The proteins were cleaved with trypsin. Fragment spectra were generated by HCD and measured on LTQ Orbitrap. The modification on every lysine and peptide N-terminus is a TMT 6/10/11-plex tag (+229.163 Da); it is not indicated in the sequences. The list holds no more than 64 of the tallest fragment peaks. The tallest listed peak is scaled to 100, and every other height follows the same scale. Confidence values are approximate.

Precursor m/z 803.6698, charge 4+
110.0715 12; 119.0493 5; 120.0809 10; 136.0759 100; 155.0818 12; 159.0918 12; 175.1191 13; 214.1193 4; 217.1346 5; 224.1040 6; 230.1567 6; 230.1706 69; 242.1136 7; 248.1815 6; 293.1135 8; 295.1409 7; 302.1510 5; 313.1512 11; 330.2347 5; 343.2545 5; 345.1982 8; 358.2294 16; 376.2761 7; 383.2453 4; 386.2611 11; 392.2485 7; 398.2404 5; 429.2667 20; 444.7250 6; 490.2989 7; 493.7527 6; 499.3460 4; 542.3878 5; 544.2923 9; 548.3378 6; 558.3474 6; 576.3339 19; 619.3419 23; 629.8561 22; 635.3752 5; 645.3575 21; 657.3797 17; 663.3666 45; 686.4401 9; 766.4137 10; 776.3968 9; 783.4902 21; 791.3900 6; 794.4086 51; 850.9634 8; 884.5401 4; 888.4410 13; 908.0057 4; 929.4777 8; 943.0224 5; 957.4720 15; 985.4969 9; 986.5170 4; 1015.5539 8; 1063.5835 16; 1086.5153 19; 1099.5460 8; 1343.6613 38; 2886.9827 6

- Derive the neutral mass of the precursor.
  With 1.00728 as the proton mass, (m/z − 1.00728) × 4 = 3210.650 Da.

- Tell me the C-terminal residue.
  R, arginine.

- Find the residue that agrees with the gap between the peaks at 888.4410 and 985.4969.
  gap=97.0559; residue=proline (P); residue mass=97.0528

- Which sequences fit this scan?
  QAFSMYEPGSALKPFGGPPGDELTTR
Conf.: 0.99
Also possible: none found

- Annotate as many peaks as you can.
  175.1191  y1
490.2989  y4
619.3419  y5
791.3900  y7
888.4410  y8
444.7250  y8^2
985.4969  y9
1099.5460  y11
1343.6613  y13
850.9634  y14^2
943.0224  y16^2
1063.5835  y19^2
358.2294  b1
429.2667  b2
576.3339  b3
663.3666  b4
794.4086  b5
957.4720  b6
1086.5153  b7
645.3575  b4-18
776.3968  b5-18
330.2347  a1
548.3378  a3
635.3752  a4
766.4137  a5
929.4777  a6
155.0818  PG internal
224.1040  PGS-18 internal
242.1136  PGS internal
293.1135  YE internal
302.1510  PFG internal
313.1512  PGSA internal
542.3878  ALK internal
783.4902  PGSALK internal
120.0809  imm. F
136.0759  imm. Y
230.1706  intact tag

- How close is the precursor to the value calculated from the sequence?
  With a calculated m/z of 803.6679, the error comes to +2.4 ppm.

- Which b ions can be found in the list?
  b1, b2, b3, b4, b5, b6 and b7.

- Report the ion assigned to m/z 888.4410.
  At m/z 888.4410: y8, corresponding to the last 8 residues (PGDELTTR), charge 1+.

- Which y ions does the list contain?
  y1, y4, y5, y7, y8, y9, y11, y13, y14, y16 and y19.